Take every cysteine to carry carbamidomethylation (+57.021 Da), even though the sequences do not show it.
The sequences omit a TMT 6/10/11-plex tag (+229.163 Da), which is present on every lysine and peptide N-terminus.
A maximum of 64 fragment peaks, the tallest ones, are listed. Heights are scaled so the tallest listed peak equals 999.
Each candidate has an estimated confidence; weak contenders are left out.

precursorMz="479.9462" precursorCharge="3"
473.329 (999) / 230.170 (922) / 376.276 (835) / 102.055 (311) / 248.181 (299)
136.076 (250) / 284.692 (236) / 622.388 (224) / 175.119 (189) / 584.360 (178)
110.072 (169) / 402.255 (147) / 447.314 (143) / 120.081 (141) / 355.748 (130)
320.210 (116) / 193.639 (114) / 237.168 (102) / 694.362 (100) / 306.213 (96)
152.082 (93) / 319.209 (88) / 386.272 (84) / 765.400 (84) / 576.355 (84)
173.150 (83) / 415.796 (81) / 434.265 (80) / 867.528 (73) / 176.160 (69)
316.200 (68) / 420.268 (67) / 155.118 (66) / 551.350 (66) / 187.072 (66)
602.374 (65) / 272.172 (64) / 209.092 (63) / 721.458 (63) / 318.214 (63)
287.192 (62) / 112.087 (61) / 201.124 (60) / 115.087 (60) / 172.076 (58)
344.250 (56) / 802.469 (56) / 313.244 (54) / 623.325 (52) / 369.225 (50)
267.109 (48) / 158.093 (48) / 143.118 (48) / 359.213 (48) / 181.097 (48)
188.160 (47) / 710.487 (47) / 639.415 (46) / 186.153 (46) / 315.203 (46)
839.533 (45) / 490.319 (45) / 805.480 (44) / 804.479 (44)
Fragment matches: 376.276 y1, 473.329 y2, 237.168 y2 2+, 602.374 y3, 386.272 b1, 193.639 b1 2+, 584.360 y3-H2O, 284.692 b3-H3PO4 2+, 639.415 b4-H3PO4, 320.210 b4-H3PO4 2+, 867.528 b6-H3PO4, 434.265 b6-H3PO4 2+, 102.055 Imm-E, 112.087 Imm-R-NH3, 230.170 whole tag
Rank 1: RIS(+79.97)AVEPK (confidence 0.99)
Modified residues: phosphorylation on S3
Cleavages seen: 4 of 7
Residues the ladder does not order: I2-V5

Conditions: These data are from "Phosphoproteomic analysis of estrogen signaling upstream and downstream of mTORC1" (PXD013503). Material from Homo sapiens was analysed. Sample conditions: strain: MCF-7; material: cells; mixed conditions: estrogen; estrogen plus rapamycin. Measured on Q Exactive.